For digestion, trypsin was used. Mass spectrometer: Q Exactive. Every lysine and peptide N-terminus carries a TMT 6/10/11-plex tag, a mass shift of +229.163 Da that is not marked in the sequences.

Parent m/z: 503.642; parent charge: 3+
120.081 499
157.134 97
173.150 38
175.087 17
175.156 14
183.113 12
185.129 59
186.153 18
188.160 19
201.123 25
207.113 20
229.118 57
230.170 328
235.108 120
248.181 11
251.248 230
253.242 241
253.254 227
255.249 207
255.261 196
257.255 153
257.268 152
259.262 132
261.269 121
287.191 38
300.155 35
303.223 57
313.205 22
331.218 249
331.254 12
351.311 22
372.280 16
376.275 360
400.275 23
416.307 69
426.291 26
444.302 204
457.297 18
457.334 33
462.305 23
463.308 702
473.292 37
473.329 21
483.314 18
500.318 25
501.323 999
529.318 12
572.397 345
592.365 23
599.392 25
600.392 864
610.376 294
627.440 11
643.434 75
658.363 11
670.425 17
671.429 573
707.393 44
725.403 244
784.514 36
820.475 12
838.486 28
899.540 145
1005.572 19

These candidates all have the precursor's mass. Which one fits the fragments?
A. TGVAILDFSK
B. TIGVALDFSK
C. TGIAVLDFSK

It's B: TIGVALDFSK. The number of matched b and y ions is 9 for A, 12 for B and 10 for C.

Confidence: near certain
Peaks accounted for: 120.081 (imm. F), 157.134 (AL-CO internal), 185.129 (AL internal), 201.123 (LD-CO internal), 207.113 (FS-CO internal), 229.118 (LD internal), 230.170 (whole tag), 235.108 (FS internal), 300.155 (ALD internal), 303.223 (a1), 331.218 (b1), 376.275 (y1), 416.307 (a2), 426.291 (b2-H2O), 444.302 (b2), 463.308 (y2), 473.329 (a3), 483.314 (b3-H2O), 501.323 (b3), 572.397 (a4), 592.365 (y3-H2O), 600.392 (b4), 610.376 (y3), 643.434 (a5), 671.429 (b5), 707.393 (y4-H2O), 725.403 (y4), 784.514 (b6), 820.475 (y5-H2O), 838.486 (y5), 899.540 (b7)